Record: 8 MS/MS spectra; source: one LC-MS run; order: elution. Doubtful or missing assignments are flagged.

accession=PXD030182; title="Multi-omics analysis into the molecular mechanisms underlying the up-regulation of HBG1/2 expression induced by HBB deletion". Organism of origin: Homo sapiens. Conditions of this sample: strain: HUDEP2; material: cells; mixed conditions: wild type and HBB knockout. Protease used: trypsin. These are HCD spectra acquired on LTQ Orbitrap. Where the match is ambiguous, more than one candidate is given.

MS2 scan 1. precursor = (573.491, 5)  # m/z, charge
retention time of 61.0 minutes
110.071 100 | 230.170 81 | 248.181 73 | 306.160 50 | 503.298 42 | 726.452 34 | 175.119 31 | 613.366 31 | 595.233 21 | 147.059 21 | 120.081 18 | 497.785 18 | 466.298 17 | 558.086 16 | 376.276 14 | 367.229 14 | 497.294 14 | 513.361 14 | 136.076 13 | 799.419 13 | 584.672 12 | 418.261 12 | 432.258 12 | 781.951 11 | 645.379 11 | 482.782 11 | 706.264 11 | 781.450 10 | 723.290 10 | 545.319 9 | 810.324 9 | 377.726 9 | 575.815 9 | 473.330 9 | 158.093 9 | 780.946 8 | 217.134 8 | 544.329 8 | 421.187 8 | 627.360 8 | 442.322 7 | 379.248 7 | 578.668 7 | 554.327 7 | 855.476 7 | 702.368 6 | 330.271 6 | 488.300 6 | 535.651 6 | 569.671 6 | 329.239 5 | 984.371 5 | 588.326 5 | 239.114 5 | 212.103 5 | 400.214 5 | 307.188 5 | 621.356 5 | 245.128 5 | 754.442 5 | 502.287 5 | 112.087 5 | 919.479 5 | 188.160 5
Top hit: [+229.1629]-HVFIHTGEK[+229.1629]PFQC[+71.0371]SQC[+71.0371]DMR
Match probability: 0.90
From protein: Zinc finger protein 148 (ZNF148, Q9UQR1)
Peak assignments:
110.071 100 "immonium H" | 230.170 81 "intact tag" | 248.181 73 "?" | 306.160 50 "y2" | 503.298 42 "b9^3" | 726.452 34 "b4" | 175.119 31 "y1" | 613.366 31 "b3" | 595.233 21 "y4" | 147.059 21 "?" | 120.081 18 "immonium F" | 497.785 18 "?" | 466.298 17 "b2" | 558.086 16 "?" | 376.276 14 "?" | 367.229 14 "b1" | 497.294 14 "?" | 513.361 14 "?" | 136.076 13 "?" | 799.419 13 "?" | 584.672 12 "b11^3" | 418.261 12 "?" | 432.258 12 "b5^2" | 781.951 11 "?" | 645.379 11 "int TGEK[+229.1629]" | 482.782 11 "b6^2" | 706.264 11 "y5-NH3" | 781.450 10 "?" | 723.290 10 "y5" | 545.319 9 "?" | 810.324 9 "y6" | 377.726 9 "?" | 575.815 9 "b8^2" | 473.330 9 "?" | 158.093 9 "y1-NH3" | 780.946 8 "?" | 217.134 8 "int PF-CO" | 544.329 8 "int GEK[+229.1629]" | 421.187 8 "y3" | 627.360 8 "b12^3" | 442.322 7 "?" | 379.248 7 "?" | 578.668 7 "?" | 554.327 7 "?" | 855.476 7 "?" | 702.368 6 "?" | 330.271 6 "?" | 488.300 6 "?" | 535.651 6 "b10^3" | 569.671 6 "?" | 329.239 5 "?" | 984.371 5 "y7" | 588.326 5 "?" | 239.114 5 "int HT" | 212.103 5 "?" | 400.214 5 "?" | 307.188 5 "b3^2" | 621.356 5 "?" | 245.128 5 "int PF" | 754.442 5 "b9^2" | 502.287 5 "b7-H2O^2" | 112.087 5 "immonium R-NH3" | 919.479 5 "?" | 188.160 5 "?"

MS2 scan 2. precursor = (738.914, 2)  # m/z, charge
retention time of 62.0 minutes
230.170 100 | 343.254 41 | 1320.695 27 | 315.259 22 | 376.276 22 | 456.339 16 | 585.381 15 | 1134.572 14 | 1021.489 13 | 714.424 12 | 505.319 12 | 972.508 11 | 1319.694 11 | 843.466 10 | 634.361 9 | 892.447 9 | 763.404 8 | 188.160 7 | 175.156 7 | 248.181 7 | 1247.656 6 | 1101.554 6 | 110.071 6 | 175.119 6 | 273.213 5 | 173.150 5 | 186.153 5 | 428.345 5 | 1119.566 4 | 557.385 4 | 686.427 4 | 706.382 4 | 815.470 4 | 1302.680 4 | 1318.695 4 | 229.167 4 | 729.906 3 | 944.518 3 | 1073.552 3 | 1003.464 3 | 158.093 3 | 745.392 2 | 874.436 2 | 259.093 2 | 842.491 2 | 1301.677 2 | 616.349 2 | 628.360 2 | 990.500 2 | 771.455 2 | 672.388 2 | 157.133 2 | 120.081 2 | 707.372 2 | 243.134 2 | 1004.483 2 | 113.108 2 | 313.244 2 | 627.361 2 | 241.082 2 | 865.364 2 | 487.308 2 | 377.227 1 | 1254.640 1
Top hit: [TMT6plex]-LLEEEEEK[TMT6plex]
Match probability: 0.55
Not ruled out: [TMT6plex]-LIEEEEEK[TMT6plex] 0.40
The sequence fits with Ile and with Leu.
Peak assignments for the leading candidate:
230.170 100 "intact tag" | 343.254 41 "b1" | 1320.695 27 "?" | 315.259 22 "a1" | 376.276 22 "y1" | 456.339 16 "b2" | 585.381 15 "b3" | 1134.572 14 "y7" | 1021.489 13 "y6" | 714.424 12 "b4" | 505.319 12 "y2" | 972.508 11 "b6" | 1319.694 11 "?" | 843.466 10 "b5" | 634.361 9 "y3" | 892.447 9 "y5" | 763.404 8 "y4" | 188.160 7 "?" | 175.156 7 "?" | 248.181 7 "?" | 1247.656 6 "?" | 1101.554 6 "b7" | 110.071 6 "?" | 175.119 6 "?" | 273.213 5 "?" | 173.150 5 "?" | 186.153 5 "?" | 428.345 5 "a2" | 1119.566 4 "?" | 557.385 4 "a3" | 686.427 4 "a4" | 706.382 4 "?" | 815.470 4 "a5" | 1302.680 4 "?" | 1318.695 4 "?" | 229.167 4 "?" | 729.906 3 "p-H2O^2" | 944.518 3 "a6" | 1073.552 3 "a7" | 1003.464 3 "?" | 158.093 3 "?" | 745.392 2 "y4-H2O" | 874.436 2 "y5-H2O" | 259.093 2 "int EE" | 842.491 2 "?" | 1301.677 2 "?" | 616.349 2 "y3-H2O" | 628.360 2 "?" | 990.500 2 "?" | 771.455 2 "?" | 672.388 2 "?" | 157.133 2 "?" | 120.081 2 "?" | 707.372 2 "?" | 243.134 2 "int LE" | 1004.483 2 "?" | 113.108 2 "?" | 313.244 2 "?" | 627.361 2 "?" | 241.082 2 "int EE-H2O" | 865.364 2 "?" | 487.308 2 "y2-H2O" | 377.227 1 "?" | 1254.640 1 "?"

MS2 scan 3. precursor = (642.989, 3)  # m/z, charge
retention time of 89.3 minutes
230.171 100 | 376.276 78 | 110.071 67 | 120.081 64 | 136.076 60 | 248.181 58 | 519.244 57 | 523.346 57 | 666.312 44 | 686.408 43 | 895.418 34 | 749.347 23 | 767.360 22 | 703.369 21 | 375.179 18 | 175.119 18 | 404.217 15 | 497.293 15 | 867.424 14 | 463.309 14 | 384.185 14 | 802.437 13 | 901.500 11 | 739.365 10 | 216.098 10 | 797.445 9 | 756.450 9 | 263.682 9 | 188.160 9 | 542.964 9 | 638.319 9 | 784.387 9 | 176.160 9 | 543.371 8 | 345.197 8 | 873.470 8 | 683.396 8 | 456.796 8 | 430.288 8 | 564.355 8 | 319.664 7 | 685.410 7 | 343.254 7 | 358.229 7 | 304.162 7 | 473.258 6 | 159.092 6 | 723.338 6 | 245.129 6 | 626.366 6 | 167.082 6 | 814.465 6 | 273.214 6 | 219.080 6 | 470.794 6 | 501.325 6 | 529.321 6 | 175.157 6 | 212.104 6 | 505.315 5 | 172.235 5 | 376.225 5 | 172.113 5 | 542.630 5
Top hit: [+229.1629]-C[+71.0371]DFTQMSQYFK[+229.1629]
Match probability: 0.90
From protein: DNA topoisomerase 1 (TOP1, P11387)
Peak assignments:
230.171 100 "intact tag" | 376.276 78 "y1" | 110.071 67 "?" | 120.081 64 "immonium F" | 136.076 60 "immonium Y" | 248.181 58 "?" | 519.244 57 "b2" | 523.346 57 "y2" | 666.312 44 "b3" | 686.408 43 "y3" | 895.418 34 "b5" | 749.347 23 "b4-H2O" | 767.360 22 "b4" | 703.369 21 "?" | 375.179 18 "?" | 175.119 18 "?" | 404.217 15 "b1" | 497.293 15 "?" | 867.424 14 "a5" | 463.309 14 "?" | 384.185 14 "?" | 802.437 13 "?" | 901.500 11 "y5" | 739.365 10 "a4" | 216.098 10 "int SQ" | 797.445 9 "y4-NH3" | 756.450 9 "?" | 263.682 9 "?" | 188.160 9 "?" | 542.964 9 "?" | 638.319 9 "a3" | 784.387 9 "?" | 176.160 9 "?" | 543.371 8 "?" | 345.197 8 "?" | 873.470 8 "?" | 683.396 8 "?" | 456.796 8 "?" | 430.288 8 "?" | 564.355 8 "?" | 319.664 7 "?" | 685.410 7 "?" | 343.254 7 "?" | 358.229 7 "?" | 304.162 7 "?" | 473.258 6 "?" | 159.092 6 "?" | 723.338 6 "?" | 245.129 6 "?" | 626.366 6 "?" | 167.082 6 "?" | 814.465 6 "y4" | 273.214 6 "?" | 219.080 6 "int MS" | 470.794 6 "?" | 501.325 6 "?" | 529.321 6 "?" | 175.157 6 "?" | 212.104 6 "?" | 505.315 5 "?" | 172.235 5 "?" | 376.225 5 "a1" | 172.113 5 "?" | 542.630 5 "?"

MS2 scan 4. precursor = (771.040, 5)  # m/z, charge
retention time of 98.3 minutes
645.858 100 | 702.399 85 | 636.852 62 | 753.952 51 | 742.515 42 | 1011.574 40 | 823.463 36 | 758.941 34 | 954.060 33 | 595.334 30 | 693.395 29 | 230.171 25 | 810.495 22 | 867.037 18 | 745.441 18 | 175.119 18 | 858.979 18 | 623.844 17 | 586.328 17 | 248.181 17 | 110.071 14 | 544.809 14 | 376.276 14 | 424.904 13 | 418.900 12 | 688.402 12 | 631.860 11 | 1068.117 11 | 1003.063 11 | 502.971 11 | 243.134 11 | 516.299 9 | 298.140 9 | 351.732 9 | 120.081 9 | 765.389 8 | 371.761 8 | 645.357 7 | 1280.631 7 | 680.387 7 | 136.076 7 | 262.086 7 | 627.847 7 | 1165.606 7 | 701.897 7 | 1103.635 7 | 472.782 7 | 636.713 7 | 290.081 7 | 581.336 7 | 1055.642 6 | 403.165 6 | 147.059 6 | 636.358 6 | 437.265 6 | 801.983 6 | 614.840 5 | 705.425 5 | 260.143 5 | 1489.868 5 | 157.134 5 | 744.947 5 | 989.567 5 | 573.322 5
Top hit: [+229.1629]-K[+229.1629]DGNASGTTLLEALDC[+71.0371]ILPPTRPTDK[+229.1629]PLR
Match probability: 0.90
Peak assignments:
645.858 100 "b9^2" | 702.399 85 "b10^2" | 636.852 62 "b9-H2O^2" | 753.952 51 "y11^2" | 742.515 42 "y4" | 1011.574 40 "y15^2" | 823.463 36 "b12^2" | 758.941 34 "b11^2" | 954.060 33 "y14^2" | 595.334 30 "b8^2" | 693.395 29 "b10-H2O^2" | 230.171 25 "intact tag" | 810.495 22 "y12^2" | 867.037 18 "y13^2" | 745.441 18 "y11-NH3^2" | 175.119 18 "y1" | 858.979 18 "b13^2" | 623.844 17 "?" | 586.328 17 "b8-H2O^2" | 248.181 17 "?" | 110.071 14 "?" | 544.809 14 "b7^2" | 376.276 14 "?" | 424.904 13 "?" | 418.900 12 "?" | 688.402 12 "?" | 631.860 11 "?" | 1068.117 11 "y16^2" | 1003.063 11 "y15-NH3^2" | 502.971 11 "y11^3" | 243.134 11 "int LE" | 516.299 9 "b6^2" | 298.140 9 "?" | 351.732 9 "b2^2" | 120.081 9 "?" | 765.389 8 "?" | 371.761 8 "y4^2" | 645.357 7 "?" | 1280.631 7 "?" | 680.387 7 "?" | 136.076 7 "?" | 262.086 7 "int DC[+71.0371]-CO" | 627.847 7 "?" | 1165.606 7 "?" | 701.897 7 "?" | 1103.635 7 "y17^2" | 472.782 7 "b5^2" | 636.713 7 "?" | 290.081 7 "int DC[+71.0371]" | 581.336 7 "?" | 1055.642 6 "y7" | 403.165 6 "int LDC[+71.0371]" | 147.059 6 "?" | 636.358 6 "?" | 437.265 6 "b4^2" | 801.983 6 "y12-NH3^2" | 614.840 5 "?" | 705.425 5 "y10^2" | 260.143 5 "?" | 1489.868 5 "y11-NH3" | 157.134 5 "?" | 744.947 5 "y11-H2O^2" | 989.567 5 "?" | 573.322 5 "?"

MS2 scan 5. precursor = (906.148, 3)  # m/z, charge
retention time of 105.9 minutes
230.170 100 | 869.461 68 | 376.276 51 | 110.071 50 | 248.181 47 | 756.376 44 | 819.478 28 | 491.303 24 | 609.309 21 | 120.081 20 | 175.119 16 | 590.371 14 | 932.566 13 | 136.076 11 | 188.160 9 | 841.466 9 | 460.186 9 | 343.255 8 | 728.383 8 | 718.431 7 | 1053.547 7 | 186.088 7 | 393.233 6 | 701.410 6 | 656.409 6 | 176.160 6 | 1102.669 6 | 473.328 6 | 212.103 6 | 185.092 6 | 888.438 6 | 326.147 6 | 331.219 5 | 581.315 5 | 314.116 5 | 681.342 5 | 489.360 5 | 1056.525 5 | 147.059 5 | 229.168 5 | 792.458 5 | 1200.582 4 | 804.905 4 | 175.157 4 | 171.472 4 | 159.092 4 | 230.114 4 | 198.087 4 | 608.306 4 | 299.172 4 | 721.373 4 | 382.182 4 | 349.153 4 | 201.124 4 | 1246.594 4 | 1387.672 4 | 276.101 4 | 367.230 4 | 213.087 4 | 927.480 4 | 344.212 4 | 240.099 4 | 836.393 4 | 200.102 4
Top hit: [TMT6plex]-YSEFLPSM[Oxidation]QSAQGLITQVDK[TMT6plex]
Match probability: 0.99
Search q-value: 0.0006
From protein: Centromere/kinetochore protein zw10 homolog (ZW10, O43264)
Peak assignments:
230.170 100 "intact tag" | 869.461 68 "b5" | 376.276 51 "y1" | 110.071 50 "?" | 248.181 47 "?" | 756.376 44 "b4" | 819.478 28 "y5" | 491.303 24 "y2" | 609.309 21 "b3" | 120.081 20 "immonium F" | 175.119 16 "?" | 590.371 14 "y3" | 932.566 13 "y6" | 136.076 11 "immonium Y" | 188.160 9 "?" | 841.466 9 "a5" | 460.186 9 "int PSM[Oxidation]Q" | 343.255 8 "?" | 728.383 8 "a4" | 718.431 7 "y4" | 1053.547 7 "b7" | 186.088 7 "int QG" | 393.233 6 "b1" | 701.410 6 "y4-NH3" | 656.409 6 "?" | 176.160 6 "?" | 1102.669 6 "y8" | 473.328 6 "?" | 212.103 6 "int TQ-H2O" | 185.092 6 "int PS" | 888.438 6 "?" | 326.147 6 "?" | 331.219 5 "?" | 581.315 5 "a3" | 314.116 5 "?" | 681.342 5 "?" | 489.360 5 "?" | 1056.525 5 "?" | 147.059 5 "?" | 229.168 5 "?" | 792.458 5 "?" | 1200.582 4 "b8" | 804.905 4 "?" | 175.157 4 "?" | 171.472 4 "?" | 159.092 4 "?" | 230.114 4 "int TQ" | 198.087 4 "?" | 608.306 4 "?" | 299.172 4 "int QGL" | 721.373 4 "?" | 382.182 4 "?" | 349.153 4 "?" | 201.124 4 "?" | 1246.594 4 "?" | 1387.672 4 "?" | 276.101 4 "int M[Oxidation]Q" | 367.230 4 "?" | 213.087 4 "?" | 927.480 4 "?" | 344.212 4 "?" | 240.099 4 "?" | 836.393 4 "?" | 200.102 4 "int AQ"

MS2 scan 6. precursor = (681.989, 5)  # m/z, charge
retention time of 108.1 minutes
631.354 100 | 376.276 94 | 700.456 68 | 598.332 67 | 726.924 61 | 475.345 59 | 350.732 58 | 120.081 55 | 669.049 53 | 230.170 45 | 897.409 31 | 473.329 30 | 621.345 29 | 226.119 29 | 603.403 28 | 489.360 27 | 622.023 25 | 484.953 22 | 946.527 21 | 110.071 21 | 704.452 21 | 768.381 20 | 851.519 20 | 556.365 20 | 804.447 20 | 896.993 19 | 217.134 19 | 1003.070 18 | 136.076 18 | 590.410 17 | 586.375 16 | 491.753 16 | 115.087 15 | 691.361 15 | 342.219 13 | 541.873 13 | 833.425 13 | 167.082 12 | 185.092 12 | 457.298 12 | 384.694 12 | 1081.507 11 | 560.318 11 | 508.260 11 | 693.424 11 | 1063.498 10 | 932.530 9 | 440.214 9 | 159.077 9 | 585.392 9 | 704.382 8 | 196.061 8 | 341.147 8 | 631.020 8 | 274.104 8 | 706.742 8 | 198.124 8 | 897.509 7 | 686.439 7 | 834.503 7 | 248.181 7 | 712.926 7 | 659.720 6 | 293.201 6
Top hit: [+229.1629]-NIVHC[+71.0371]DLK[+229.1629]PENVLLASADPFPQVK[+229.1629]
Match probability: 0.90
Peak assignments:
631.354 100 "b12^3" | 376.276 94 "y1" | 700.456 68 "y4" | 598.332 67 "b11^3" | 726.924 61 "b8^2" | 475.345 59 "y2" | 350.732 58 "y4^2" | 120.081 55 "immonium F" | 669.049 53 "b13^3" | 230.170 45 "intact tag" | 897.409 31 "?" | 473.329 30 "?" | 621.345 29 "?" | 226.119 29 "int PQ" | 603.403 28 "y3" | 489.360 27 "?" | 622.023 25 "?" | 484.953 22 "b8^3" | 946.527 21 "b12^2" | 110.071 21 "immonium H" | 704.452 21 "?" | 768.381 20 "?" | 851.519 20 "?" | 556.365 20 "b3" | 804.447 20 "?" | 896.993 19 "b11^2" | 217.134 19 "?" | 1003.070 18 "b13^2" | 136.076 18 "?" | 590.410 17 "?" | 586.375 16 "y3-NH3" | 491.753 16 "b6^2" | 115.087 15 "?" | 691.361 15 "?" | 342.219 13 "y4-NH3^2" | 541.873 13 "?" | 833.425 13 "?" | 167.082 12 "?" | 185.092 12 "?" | 457.298 12 "b2" | 384.694 12 "?" | 1081.507 11 "?" | 560.318 11 "b10^3" | 508.260 11 "?" | 693.424 11 "b4" | 1063.498 10 "?" | 932.530 9 "?" | 440.214 9 "int PENV" | 159.077 9 "int AS" | 585.392 9 "y3-H2O" | 704.382 8 "?" | 196.061 8 "?" | 341.147 8 "int PEN" | 631.020 8 "?" | 274.104 8 "int SAD" | 706.742 8 "b14^3" | 198.124 8 "int PQ-CO" | 897.509 7 "?" | 686.439 7 "?" | 834.503 7 "?" | 248.181 7 "?" | 712.926 7 "?" | 659.720 6 "?" | 293.201 6 "?"
Probably mixed in: [TMT6plex]-DYIM[Oxidation]EPSIFNTLK[TMT6plex]/3 at m/z 682.37, with y2 489.360, b2 508.260, y3 590.410, b3 621.345, y4 704.452, b4 768.381, y5 851.519, b7 1081.507

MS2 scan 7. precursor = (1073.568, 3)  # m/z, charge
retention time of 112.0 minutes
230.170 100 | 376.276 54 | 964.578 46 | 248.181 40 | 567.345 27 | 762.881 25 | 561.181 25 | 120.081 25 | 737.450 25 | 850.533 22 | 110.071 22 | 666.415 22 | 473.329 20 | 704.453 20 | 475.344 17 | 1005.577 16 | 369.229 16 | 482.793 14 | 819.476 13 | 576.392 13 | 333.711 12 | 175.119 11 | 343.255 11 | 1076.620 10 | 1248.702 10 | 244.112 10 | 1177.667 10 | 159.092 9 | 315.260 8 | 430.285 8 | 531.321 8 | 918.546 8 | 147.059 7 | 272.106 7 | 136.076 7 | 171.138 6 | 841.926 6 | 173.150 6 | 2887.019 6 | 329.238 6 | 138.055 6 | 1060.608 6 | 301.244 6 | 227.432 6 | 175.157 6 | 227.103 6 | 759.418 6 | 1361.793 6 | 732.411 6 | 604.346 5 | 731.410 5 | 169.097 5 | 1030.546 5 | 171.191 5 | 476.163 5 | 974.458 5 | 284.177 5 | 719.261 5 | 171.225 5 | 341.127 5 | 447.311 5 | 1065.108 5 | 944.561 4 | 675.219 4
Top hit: [+229.1629]-VTHVALNPC[+71.0371]C[+71.0371]DWFLATASVDQTVK[+229.1629]
Match probability: 0.90
From protein: DNA damage-binding protein 2 (DDB2, Q92466)
Peak assignments:
230.170 100 "intact tag" | 376.276 54 "y1" | 964.578 46 "b7" | 248.181 40 "?" | 567.345 27 "b3" | 762.881 25 "b11^2" | 561.181 25 "int PC[+71.0371]C[+71.0371]D" | 120.081 25 "immonium F" | 737.450 25 "b5" | 850.533 22 "b6" | 110.071 22 "immonium H" | 666.415 22 "b4" | 473.329 20 "?" | 704.453 20 "y4" | 475.344 17 "y2" | 1005.577 16 "y7" | 369.229 16 "b5^2" | 482.793 14 "b7^2" | 819.476 13 "y5" | 576.392 13 "y3" | 333.711 12 "b4^2" | 175.119 11 "?" | 343.255 11 "?" | 1076.620 10 "y8" | 1248.702 10 "y10" | 244.112 10 "int PC[+71.0371]-CO" | 1177.667 10 "y9" | 159.092 9 "immonium W" | 315.260 8 "?" | 430.285 8 "b2" | 531.321 8 "b8^2" | 918.546 8 "y6" | 147.059 7 "?" | 272.106 7 "int PC[+71.0371]" | 136.076 7 "?" | 171.138 6 "?" | 841.926 6 "?" | 173.150 6 "?" | 2887.019 6 "?" | 329.238 6 "b1" | 138.055 6 "?" | 1060.608 6 "?" | 301.244 6 "a1" | 227.432 6 "?" | 175.157 6 "?" | 227.103 6 "?" | 759.418 6 "?" | 1361.793 6 "y11" | 732.411 6 "?" | 604.346 5 "?" | 731.410 5 "?" | 169.097 5 "?" | 1030.546 5 "?" | 171.191 5 "?" | 476.163 5 "int C[+71.0371]DW" | 974.458 5 "?" | 284.177 5 "b3^2" | 719.261 5 "?" | 171.225 5 "?" | 341.127 5 "?" | 447.311 5 "?" | 1065.108 5 "?" | 944.561 4 "?" | 675.219 4 "?"

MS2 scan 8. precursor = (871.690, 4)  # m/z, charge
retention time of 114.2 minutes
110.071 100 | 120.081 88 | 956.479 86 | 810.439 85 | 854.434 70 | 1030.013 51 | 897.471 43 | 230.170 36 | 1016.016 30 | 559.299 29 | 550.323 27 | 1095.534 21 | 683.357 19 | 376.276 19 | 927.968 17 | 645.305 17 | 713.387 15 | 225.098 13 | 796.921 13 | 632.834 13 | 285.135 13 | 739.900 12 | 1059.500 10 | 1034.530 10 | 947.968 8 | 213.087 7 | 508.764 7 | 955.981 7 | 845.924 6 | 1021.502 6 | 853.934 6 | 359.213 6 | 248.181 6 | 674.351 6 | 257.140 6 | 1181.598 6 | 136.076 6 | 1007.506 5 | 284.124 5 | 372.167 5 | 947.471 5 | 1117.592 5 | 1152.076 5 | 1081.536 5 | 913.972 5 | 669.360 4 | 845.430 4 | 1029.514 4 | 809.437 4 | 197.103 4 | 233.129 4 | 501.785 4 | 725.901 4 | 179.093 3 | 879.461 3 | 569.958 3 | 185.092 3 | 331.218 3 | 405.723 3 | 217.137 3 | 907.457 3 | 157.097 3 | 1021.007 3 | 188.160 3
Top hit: [+229.1629]-EGNDK[+229.1629]DFTLNDFGFMIFHSPYC[+71.0371]K[+229.1629]
Match probability: 0.90
From protein: Hydroxymethylglutaryl-CoA synthase, cytoplasmic (HMGCS1, Q01581)
Peak assignments:
110.071 100 "immonium H" | 120.081 88 "immonium F" | 956.479 86 "b13^2" | 810.439 85 "y4" | 854.434 70 "b11^2" | 1030.013 51 "b14^2" | 897.471 43 "y5" | 230.170 36 "intact tag" | 1016.016 30 "?" | 559.299 29 "b6^2" | 550.323 27 "y2" | 1095.534 21 "b15^2" | 683.357 19 "b8^2" | 376.276 19 "y1" | 927.968 17 "b12^2" | 645.305 17 "b4" | 713.387 15 "y3" | 225.098 13 "int HS" | 796.921 13 "b10^2" | 632.834 13 "b7^2" | 285.135 13 "int FH" | 739.900 12 "b9^2" | 1059.500 10 "?" | 1034.530 10 "y6" | 947.968 8 "b13-NH3^2" | 213.087 7 "?" | 508.764 7 "y6-H2O^2" | 955.981 7 "?" | 845.924 6 "b11-NH3^2" | 1021.502 6 "b14-NH3^2" | 853.934 6 "?" | 359.213 6 "b1" | 248.181 6 "?" | 674.351 6 "b8-H2O^2" | 257.140 6 "int FH-CO" | 1181.598 6 "y7" | 136.076 6 "immonium Y" | 1007.506 5 "?" | 284.124 5 "?" | 372.167 5 "int FHS" | 947.471 5 "b13-H2O^2" | 1117.592 5 "b6" | 1152.076 5 "b16^2" | 1081.536 5 "?" | 913.972 5 "?" | 669.360 4 "?" | 845.430 4 "b11-H2O^2" | 1029.514 4 "?" | 809.437 4 "?" | 197.103 4 "int HS-CO" | 233.129 4 "?" | 501.785 4 "b5^2" | 725.901 4 "?" | 179.093 3 "?" | 879.461 3 "y5-H2O" | 569.958 3 "?" | 185.092 3 "int SP" | 331.218 3 "a1" | 405.723 3 "y4^2" | 217.137 3 "?" | 907.457 3 "?" | 157.097 3 "int SP-CO" | 1021.007 3 "b14-H2O^2" | 188.160 3 "?"